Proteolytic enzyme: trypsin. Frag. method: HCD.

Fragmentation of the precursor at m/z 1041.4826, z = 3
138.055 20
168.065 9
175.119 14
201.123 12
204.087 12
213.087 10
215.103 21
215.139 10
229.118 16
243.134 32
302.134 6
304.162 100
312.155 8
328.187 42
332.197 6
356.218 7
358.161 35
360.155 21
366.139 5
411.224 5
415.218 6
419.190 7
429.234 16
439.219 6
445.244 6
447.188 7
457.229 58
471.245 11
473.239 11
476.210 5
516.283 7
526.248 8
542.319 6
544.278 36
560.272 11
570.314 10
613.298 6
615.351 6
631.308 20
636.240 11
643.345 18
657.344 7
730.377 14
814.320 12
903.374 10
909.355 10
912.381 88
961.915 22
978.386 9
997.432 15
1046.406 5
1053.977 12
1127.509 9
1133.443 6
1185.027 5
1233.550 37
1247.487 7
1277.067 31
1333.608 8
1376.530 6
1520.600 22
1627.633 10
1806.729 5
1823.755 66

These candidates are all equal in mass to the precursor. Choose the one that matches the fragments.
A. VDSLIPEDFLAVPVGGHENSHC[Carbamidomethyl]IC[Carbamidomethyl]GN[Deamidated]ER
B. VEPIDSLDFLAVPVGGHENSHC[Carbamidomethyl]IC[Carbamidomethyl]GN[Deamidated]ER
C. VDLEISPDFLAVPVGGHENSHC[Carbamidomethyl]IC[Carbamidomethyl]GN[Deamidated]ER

The answer is C. b and y ions that find a matching peak: 22 for A, 20 for B and 27 for C.

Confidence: firm
Interpreted peaks: y1 175.119, y2 304.162, y3 419.190, y4 476.210, y5 636.240, y7 909.355, y8 1046.406, y9 1133.443, y10 1247.487, y11 1376.530, y14 1627.633, y14++ 814.320, y16 1823.755, y16++ 912.381, y17++ 961.915, y18++ 997.432, y19++ 1053.977, y20++ 1127.509, y21++ 1185.027, y22++ 1233.550, y23++ 1277.067, y24++ 1333.608, b2 215.103, b3 328.187, b4 457.229, b5 570.314, b6 657.344, y16-NH3 1806.729, y16-H2O++ 903.374, b4-H2O 439.219, a4 429.234, a5 542.319, IS internal 201.123, PD internal 213.087, LE-CO internal 215.139, DL internal 229.118, LE internal 243.134, FLA internal 332.197, LEI internal 356.218, DLE internal 358.161, PDF internal 360.155, SPDF internal 447.188, DLEI internal 471.245, PDFL internal 473.239, PDFLA internal 544.278, PDFLAV internal 643.345